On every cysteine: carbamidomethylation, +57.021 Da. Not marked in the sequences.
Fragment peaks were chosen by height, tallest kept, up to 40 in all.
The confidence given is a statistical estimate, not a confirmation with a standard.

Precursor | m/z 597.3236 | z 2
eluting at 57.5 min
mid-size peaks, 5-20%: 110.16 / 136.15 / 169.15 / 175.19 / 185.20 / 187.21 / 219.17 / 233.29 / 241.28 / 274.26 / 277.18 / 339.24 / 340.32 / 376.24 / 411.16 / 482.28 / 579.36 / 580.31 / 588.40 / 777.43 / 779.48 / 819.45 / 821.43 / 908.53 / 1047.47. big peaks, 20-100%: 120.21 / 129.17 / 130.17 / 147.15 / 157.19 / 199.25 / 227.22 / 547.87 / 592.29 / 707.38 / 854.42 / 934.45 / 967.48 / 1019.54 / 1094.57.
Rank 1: IILFDTDQTK (near certain)
Theoretical neutral mass: 1192.6340 Da; Intensity explained: 53%; Bonds covered: 6 of 9; Residues the ladder does not order: T6-D7, Q8-T9
Assignments:
199.25  a2
967.48  y8
227.22  b2
854.42  y7
147.15  y1
120.21  immonium F
707.38  y6
592.29  y5
129.17  y1-H2O
1019.54  a9
588.40  p-H2O++
340.32  b3
376.24  y3
1047.47  b9

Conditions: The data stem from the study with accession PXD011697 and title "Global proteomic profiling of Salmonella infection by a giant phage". The sample material stems from Salmonella phage SPN3US. Experimental condition: material: cells; medium: M9CA medium with glucose. Enzyme: trypsin. Acquisition was done on Orbitrap Fusion Lumos. Low-resolution MS/MS; allow 0.5 m/z on fragment masses.